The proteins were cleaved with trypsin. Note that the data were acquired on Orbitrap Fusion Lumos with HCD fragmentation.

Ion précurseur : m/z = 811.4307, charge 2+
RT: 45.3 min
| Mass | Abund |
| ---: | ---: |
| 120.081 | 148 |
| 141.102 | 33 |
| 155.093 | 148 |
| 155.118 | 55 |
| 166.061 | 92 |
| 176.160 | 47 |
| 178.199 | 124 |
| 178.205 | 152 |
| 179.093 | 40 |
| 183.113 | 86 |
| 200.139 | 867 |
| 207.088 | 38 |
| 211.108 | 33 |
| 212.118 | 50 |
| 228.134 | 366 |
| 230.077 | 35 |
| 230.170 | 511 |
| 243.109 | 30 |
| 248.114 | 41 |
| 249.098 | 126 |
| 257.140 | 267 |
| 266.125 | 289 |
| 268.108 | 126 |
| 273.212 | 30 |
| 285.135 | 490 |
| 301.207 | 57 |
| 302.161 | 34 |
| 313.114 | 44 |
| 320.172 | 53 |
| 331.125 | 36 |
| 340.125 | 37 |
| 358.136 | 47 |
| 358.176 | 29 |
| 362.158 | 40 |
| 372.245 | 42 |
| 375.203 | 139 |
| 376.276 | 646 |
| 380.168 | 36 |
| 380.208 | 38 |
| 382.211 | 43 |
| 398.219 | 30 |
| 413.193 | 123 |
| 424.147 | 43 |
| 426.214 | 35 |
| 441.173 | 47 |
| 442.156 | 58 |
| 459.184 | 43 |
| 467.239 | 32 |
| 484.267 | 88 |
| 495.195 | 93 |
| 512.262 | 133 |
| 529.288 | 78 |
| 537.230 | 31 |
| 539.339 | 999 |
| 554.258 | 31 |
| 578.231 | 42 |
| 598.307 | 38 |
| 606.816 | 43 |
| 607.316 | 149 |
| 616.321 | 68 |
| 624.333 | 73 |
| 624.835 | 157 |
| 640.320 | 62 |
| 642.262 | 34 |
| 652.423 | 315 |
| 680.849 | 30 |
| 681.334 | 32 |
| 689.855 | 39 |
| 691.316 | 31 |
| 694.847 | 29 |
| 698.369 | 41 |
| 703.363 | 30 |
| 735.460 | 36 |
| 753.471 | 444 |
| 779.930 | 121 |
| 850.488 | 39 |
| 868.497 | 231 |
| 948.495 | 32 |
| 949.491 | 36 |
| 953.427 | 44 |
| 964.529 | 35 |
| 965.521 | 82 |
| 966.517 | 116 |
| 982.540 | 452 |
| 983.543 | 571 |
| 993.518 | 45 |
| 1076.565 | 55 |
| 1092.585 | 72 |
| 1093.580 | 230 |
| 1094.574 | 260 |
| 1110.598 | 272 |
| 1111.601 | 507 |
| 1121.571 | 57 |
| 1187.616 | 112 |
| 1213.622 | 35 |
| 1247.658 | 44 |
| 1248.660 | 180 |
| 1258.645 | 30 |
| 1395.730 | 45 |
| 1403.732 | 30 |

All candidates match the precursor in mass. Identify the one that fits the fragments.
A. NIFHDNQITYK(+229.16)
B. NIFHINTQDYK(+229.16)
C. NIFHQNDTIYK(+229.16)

Answer: C, NIFHQNDTIYK(+229.16).

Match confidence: 99%
Annotated peaks: immonium F 120.081 | a2 200.139 | b2-NH3 211.108 | b2 228.134 | int(ND) 230.077 | cleaved tag 230.170 | int(QN) 243.109 | int(FH-CO) 257.140 | int(HQ) 266.125 | int(FH) 285.135 | int(NDT-H2O) 313.114 | int(NDT) 331.125 | int(QND) 358.136 | b3-NH3 358.176 | b3 375.203 | y1 376.276 | int(HQN) 380.168 | int(IFH) 398.219 | int(FHQ) 413.193 | int(QNDT) 459.184 | a4 484.267 | int(HQND) 495.195 | b4 512.262 | y2 539.339 | y8^2+ 624.333 | b5 640.320 | y3 652.423 | y4-H2O 735.460 | y4 753.471 | y5-H2O 850.488 | y5 868.497 | y6-H2O 964.529 | y6-NH3 965.521 | y6 982.540 | y7-H2O 1092.585 | y7-NH3 1093.580 | y7-NH3 isotope 1094.574 | y7 1110.598 | y8 1247.658